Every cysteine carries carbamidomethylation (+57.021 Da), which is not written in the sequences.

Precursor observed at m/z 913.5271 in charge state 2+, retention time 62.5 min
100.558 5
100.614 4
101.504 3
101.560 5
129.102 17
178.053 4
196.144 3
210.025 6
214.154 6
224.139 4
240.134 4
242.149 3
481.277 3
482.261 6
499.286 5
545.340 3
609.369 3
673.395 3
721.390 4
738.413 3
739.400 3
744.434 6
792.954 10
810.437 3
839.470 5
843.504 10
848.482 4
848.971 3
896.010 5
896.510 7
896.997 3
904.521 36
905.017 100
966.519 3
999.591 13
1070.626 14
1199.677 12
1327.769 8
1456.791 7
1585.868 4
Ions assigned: 545.340 (y5) | 673.395 (y6 +Q) | 744.434 (y7 +A) | 843.504 (y8 +V) | 999.591 (y10 +GV) | 1070.626 (y11 +A) | 1199.677 (y12 +E) | 1327.769 (y13 +K) | 792.954 (y15++ +KE) | 242.149 (b2 +QL) | 499.286 (b4 +KE) | 224.139 (b2-H2O) | 481.277 (b4-H2O) | 482.261 (b4-NH3) | 609.369 (b5-H2O) | 738.413 (b6-H2O) | 739.400 (b6-NH3) | 810.437 (b7-NH3) | 966.519 (b9-NH3) | 839.470 (b16-NH3++) | 214.154 (a2) | 904.521 (prec-H2O++) | 905.017 (prec-NH3++)
Candidate sequences:
1. QLKEKEAGVVAQARSVL - 0.99
Chemical formula: C79H140N24O25
Monoisotopic mass: 1825.0421 Da
From protein: NAD-capped RNA hydrolase NUDT12 (NUDT12, Q9BQG2)
Residues: 259-275
Measured neutral mass: 1825.040 Da
Stretches of unproven order: Q1-L2, K3-E4, G8-V9, A13-L17

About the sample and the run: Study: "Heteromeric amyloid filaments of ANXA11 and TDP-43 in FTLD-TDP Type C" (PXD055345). Species sampled: Homo sapiens. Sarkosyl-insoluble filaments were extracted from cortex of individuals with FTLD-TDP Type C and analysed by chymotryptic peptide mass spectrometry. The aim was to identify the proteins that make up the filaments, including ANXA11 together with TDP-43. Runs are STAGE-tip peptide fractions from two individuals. Sample conditions: material: prefrontal cortex, sarkosyl-insoluble filament extract; clinical group: FTLD-TDP type C; extract: sarkosyl-insoluble, chymotrypsin digest; fraction: 4. Proteins were digested with chymotrypsin. Note that the data were acquired on Q Exactive Plus with HCD fragmentation.